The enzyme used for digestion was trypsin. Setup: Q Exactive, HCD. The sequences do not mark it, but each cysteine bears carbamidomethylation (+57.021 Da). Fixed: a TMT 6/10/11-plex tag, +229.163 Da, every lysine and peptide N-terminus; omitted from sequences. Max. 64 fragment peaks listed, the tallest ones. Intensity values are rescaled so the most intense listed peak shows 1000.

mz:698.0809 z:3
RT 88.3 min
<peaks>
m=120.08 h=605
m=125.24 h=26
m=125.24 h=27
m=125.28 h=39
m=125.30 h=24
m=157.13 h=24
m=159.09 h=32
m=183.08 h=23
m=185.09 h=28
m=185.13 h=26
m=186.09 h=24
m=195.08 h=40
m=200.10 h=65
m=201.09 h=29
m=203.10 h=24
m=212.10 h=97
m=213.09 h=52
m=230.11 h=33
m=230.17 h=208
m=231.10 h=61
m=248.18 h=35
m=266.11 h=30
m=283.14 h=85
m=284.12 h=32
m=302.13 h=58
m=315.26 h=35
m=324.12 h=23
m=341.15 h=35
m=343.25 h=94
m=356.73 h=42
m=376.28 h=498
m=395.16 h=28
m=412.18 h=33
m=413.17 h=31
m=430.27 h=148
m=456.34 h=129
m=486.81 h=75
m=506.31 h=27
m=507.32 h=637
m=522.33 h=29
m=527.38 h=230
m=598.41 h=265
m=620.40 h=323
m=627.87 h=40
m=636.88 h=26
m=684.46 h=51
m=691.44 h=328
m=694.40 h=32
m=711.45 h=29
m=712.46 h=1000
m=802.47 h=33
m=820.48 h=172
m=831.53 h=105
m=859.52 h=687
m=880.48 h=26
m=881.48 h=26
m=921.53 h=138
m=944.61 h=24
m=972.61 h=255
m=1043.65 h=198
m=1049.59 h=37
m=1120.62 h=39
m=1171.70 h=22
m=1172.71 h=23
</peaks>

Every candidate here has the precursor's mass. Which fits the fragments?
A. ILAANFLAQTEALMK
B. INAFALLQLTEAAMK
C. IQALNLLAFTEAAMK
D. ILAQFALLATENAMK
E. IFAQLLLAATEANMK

Best fit: A

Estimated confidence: almost certain, 99%
Annotation: 120.08: imm F | 157.13: LA-CO internal | 183.08: EA-H2O internal | 185.13: LA internal | 186.09: AN internal | 200.10: AQ internal | 201.09: EA internal | 203.10: TE-CO internal | 212.10: QT-H2O internal | 213.09: TE-H2O internal | 230.11: QT internal | 230.17: whole tag | 231.10: TE internal | 284.12: TEA-H2O internal | 302.13: TEA internal | 315.26: a1+ | 343.25: b1+ | 376.28: y1+ | 456.34: b2+ | 507.32: y2+ | 527.38: b3+ | 598.41: b4+ | 620.40: y3+ | 684.46: a5+ | 691.44: y4+ | 712.46: b5+ | 802.47: y5-H2O+ | 820.48: y5+ | 831.53: a6+ | 859.52: b6+ | 921.53: y6+ | 944.61: a7+ | 972.61: b7+ | 1043.65: b8+ | 1049.59: y7+ | 1120.62: y8+ | 1171.70: b9+ | 1172.71: b9+ M+1